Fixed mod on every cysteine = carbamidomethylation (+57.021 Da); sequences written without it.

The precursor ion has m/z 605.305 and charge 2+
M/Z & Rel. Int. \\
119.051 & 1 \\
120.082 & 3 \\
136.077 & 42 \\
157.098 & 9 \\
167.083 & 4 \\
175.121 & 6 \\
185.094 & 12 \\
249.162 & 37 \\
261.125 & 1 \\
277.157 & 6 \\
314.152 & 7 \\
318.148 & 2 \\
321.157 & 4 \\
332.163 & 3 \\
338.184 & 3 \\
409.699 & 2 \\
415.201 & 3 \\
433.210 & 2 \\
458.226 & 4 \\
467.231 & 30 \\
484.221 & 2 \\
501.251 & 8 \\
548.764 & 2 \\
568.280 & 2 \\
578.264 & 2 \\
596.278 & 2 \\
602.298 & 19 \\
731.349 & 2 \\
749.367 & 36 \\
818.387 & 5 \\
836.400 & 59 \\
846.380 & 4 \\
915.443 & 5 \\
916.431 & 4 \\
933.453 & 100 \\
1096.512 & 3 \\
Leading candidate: IYPSFTYYR
Conf.: 99%
Alternative assignments: nothing close
Modifications: none
Formula: C60H80N12O15
Theoretical neutral mass: 1208.5866 Da
Backbone bonds with an ion: 8 of 8
Fragment assignments: y7 = 933.453; y6 = 836.400; Imm-Y = 136.077; a2 = 249.162; y5 = 749.367; y7 2+ = 467.231; y4 = 602.298; internal-PS = 185.094; internal-PS-CO = 157.098; y3 = 501.251; internal-PSF-H2O = 314.152; y1 = 175.121; b2 = 277.157; y6-H2O = 818.387; y7-H2O = 915.443; internal-PS-H2O = 167.083; y7-H2O 2+ = 458.226; y7-NH3 = 916.431; y2-NH3 = 321.157; Imm-F = 120.082; y2 = 338.184; y8 = 1096.512; internal-PSF = 332.163; y3-NH3 = 484.221; y6-H2O 2+ = 409.699; internal-PSFT = 433.210; y8 2+ = 548.764; internal-PSFTY = 596.278; internal-YP = 261.125

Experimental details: Sample species: Homo sapiens. Digestion protease: trypsin. The fragments were produced by HCD.